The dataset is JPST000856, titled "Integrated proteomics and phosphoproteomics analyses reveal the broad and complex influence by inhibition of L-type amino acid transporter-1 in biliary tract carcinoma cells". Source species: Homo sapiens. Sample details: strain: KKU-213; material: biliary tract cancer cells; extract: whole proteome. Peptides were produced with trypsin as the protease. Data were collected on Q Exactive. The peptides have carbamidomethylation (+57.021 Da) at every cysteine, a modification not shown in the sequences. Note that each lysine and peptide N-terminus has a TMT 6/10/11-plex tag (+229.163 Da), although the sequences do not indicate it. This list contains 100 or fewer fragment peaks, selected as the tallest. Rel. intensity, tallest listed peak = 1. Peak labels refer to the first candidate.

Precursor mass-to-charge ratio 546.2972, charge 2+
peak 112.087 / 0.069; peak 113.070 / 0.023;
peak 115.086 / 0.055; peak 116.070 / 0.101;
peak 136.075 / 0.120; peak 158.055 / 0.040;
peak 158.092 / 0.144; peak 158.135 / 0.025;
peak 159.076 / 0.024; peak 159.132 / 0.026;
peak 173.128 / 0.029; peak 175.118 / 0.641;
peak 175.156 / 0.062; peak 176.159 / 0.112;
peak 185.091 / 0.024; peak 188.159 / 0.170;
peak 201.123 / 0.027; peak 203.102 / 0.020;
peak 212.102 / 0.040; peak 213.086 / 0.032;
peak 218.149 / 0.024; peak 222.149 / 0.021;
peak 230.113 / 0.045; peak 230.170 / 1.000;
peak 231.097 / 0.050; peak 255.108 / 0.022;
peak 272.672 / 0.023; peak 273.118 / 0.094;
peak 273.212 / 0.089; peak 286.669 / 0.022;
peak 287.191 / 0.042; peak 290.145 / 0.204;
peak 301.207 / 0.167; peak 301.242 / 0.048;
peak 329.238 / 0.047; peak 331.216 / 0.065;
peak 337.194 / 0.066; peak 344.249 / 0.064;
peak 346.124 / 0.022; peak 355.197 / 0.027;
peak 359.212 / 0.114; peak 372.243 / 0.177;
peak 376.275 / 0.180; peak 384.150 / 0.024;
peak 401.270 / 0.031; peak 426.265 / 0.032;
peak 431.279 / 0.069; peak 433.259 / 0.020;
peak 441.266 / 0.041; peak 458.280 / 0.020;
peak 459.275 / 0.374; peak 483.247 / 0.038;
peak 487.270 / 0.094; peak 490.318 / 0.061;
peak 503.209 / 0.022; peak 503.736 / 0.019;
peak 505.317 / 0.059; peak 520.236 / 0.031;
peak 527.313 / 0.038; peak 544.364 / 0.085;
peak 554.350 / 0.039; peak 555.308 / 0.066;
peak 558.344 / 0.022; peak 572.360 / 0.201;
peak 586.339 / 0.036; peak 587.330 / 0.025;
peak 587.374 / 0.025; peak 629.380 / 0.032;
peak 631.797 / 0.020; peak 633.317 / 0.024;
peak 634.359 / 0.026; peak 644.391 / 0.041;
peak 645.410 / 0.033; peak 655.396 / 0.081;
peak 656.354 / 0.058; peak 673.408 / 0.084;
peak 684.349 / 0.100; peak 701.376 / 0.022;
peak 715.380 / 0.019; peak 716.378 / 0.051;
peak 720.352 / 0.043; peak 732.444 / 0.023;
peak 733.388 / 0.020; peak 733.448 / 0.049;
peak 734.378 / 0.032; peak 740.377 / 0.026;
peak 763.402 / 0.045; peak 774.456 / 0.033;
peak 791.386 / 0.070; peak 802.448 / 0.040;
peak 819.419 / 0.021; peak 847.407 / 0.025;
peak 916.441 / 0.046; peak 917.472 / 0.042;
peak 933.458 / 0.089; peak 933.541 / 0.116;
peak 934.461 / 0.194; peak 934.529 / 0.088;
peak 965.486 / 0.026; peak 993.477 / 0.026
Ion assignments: 175.118 y1 +R | 290.145 y2 +D | 520.236 y4 +TE | 633.317 y5 +L | 720.352 y6 +S | 791.386 y7 +A | 301.207 b1 +A | 372.243 b2 +A | 459.275 b3 +S | 572.360 b4 +L | 673.408 b5 +T | 802.448 b6 +E | 917.472 b7 +D | 158.092 y1-NH3 | 273.118 y2-NH3 | 503.209 y4-NH3 | 441.266 b3-H2O | 554.350 b4-H2O | 655.396 b5-H2O | 273.212 a1 | 344.249 a2 | 431.279 a3 | 544.364 a4 | 645.410 a5 | 774.456 a6 | 346.124 internal TED | 112.087 immonium R-NH3 | 230.170 tag ion
Call: AASLTEDR
Match probability: 99%
Modified residues: only the fixed ones
Chemical formula: C42[13C]4H79N12[15N]O17
Calculated monoisotopic mass: 1090.5821 Da
Protein match: Eukaryotic translation initiation factor 4 gamma 1 (EIF4G1, Q04637)
Protein positions: 1207-1214
Taxon: Homo sapiens